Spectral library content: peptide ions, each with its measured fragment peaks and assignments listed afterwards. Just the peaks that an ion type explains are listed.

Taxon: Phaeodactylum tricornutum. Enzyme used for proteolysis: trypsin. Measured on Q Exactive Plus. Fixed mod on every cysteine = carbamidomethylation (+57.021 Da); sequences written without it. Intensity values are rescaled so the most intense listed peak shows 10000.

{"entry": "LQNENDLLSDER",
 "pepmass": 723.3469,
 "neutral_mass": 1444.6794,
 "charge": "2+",
 "masses": [101.071, 102.055, 175.118, 214.155, 225.123, 242.149, 304.160, 419.186, 506.219, 619.302, 657.803, 732.386, 847.409, 961.457, 1090.489, 1187.513, 1204.541, 1315.562],
 "heights": [4032, 2734, 10000, 2393, 4043, 7219, 9303, 1936, 5155, 4194, 2010, 3809, 949, 4884, 2649, 2186, 9574, 1072],
 "assignment": ["immonium Q", "immonium E", "y1", "a2", "b2-NH3", "b2", "y2", "y3", "y4", "y5", "y11-H2O^2+", "y6", "y7", "y8", "y9", "y10-NH3", "y10", "y11-NH3"]}
ID confidence: secure, 99%

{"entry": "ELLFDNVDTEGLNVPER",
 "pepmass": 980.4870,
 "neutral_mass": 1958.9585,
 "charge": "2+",
 "masses": [175.118, 197.128, 199.107, 199.180, 215.138, 225.123, 227.102, 227.174, 230.077, 233.164, 243.133, 261.159, 263.102, 329.144, 338.206, 356.216, 376.185, 377.144, 384.185, 401.213, 476.215, 485.272, 500.280, 600.303, 614.323, 715.328, 727.407, 784.428, 813.411, 913.474, 1014.519, 1111.532, 1129.545, 1228.613, 1325.625, 1342.654, 1440.658, 1457.680, 1604.751, 1717.847],
 "heights": [2925, 939, 892, 715, 5029, 1071, 1576, 570, 535, 931, 7261, 688, 728, 510, 1698, 1942, 1218, 1204, 1225, 9985, 438, 515, 1807, 431, 2478, 597, 799, 4705, 880, 2059, 4868, 909, 10000, 2656, 604, 3210, 786, 5078, 3467, 710],
 "assignment": ["y1", "int VP", "int PE-CO", "int LL-CO", "a2", "b2-H2O", "int PE", "int LL", "int DN", "int LF-CO", "b2", "int LF", "int FD", "int DNV", "b3-H2O", "b3", "int LFD", "int FDN", "y3-NH3", "y3", "int FDNV", "b4-H2O", "y4", "b5-H2O", "y5", "b6-NH3", "y6", "y7", "b7-H2O", "y8", "y9", "y10-H2O", "y10", "y11", "y12-NH3", "y12", "y13-NH3", "y13", "y14", "y15"]}
ID confidence: secure, 99%

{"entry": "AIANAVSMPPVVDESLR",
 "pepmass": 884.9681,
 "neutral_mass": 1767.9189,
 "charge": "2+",
 "masses": [143.118, 157.133, 158.092, 171.112, 173.128, 175.119, 183.112, 185.128, 186.087, 197.128, 201.123, 256.165, 257.124, 285.156, 288.203, 353.181, 356.193, 370.206, 375.234, 441.245, 504.276, 506.279, 619.300, 914.494, 994.523, 1011.547, 1142.581, 1212.588, 1229.618, 1328.689, 1399.726],
 "heights": [842, 1621, 453, 486, 387, 1860, 367, 1379, 1117, 438, 574, 482, 1573, 492, 494, 348, 446, 818, 222, 1466, 1709, 746, 367, 865, 429, 10000, 1438, 364, 4907, 1804, 665],
 "assignment": ["int AV-CO", "a2", "y1-NH3", "int AV", "int SL-CO", "y1", "int SL-H2O", "b2", "int AN", "int PV", "int SL", "b3", "int ANA", "int NAV", "y2", "b4-NH3", "int ANAV", "b4", "y3", "b5", "y4", "y9^2+", "y5", "y8", "y9-NH3", "y9", "y10", "y11-NH3", "y11", "y12", "y13"]}
ID confidence: secure, 99%